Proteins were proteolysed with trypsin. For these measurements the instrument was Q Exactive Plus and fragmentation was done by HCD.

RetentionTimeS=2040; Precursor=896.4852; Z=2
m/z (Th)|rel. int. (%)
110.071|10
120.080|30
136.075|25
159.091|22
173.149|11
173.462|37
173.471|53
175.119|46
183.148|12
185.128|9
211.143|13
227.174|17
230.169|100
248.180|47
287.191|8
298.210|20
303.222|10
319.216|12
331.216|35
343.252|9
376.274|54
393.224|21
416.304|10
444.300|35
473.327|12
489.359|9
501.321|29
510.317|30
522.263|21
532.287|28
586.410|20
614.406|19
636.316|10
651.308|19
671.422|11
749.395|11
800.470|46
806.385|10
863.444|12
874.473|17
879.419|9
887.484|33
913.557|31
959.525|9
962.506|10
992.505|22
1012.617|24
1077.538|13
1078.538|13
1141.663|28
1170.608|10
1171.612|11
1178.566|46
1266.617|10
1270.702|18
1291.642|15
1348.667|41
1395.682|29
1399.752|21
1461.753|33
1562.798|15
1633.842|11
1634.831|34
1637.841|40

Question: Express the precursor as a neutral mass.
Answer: By the relation M = (m/z − 1.00728) × 2, M is 1790.956 Da.

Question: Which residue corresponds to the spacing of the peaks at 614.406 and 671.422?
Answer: Observed 57.016, residue mass 57.021, matched to glycine (G).

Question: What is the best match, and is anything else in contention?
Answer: [TMT6plex]-TLGLGELVEEEFAR, almost certain

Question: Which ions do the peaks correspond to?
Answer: {"230.169": "intact tag", "800.470": "b6", "1178.566": "y10", "175.119": "y1", "1348.667": "y12", "331.216": "b1", "444.300": "b2", "1461.753": "y13", "887.484": "prec-H2O++", "913.557": "b7", "120.080": "imm(F)", "501.321": "b3", "1141.663": "b9", "1012.617": "b8", "992.505": "y8", "522.263": "y4", "1399.752": "b11", "393.224": "y3", "586.410": "a4", "614.406": "b4", "651.308": "y5", "1270.702": "b10", "1291.642": "y11", "473.327": "a3", "671.422": "b5", "303.222": "a1", "416.304": "a2", "879.419": "y7"}

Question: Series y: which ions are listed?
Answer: y1, y3, y4, y5, y7, y8, y10, y11, y12 and y13.

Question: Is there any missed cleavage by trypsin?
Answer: None were missed.

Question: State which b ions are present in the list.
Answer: b1, b2, b3, b4, b5, b6, b7, b8, b9, b10 and b11.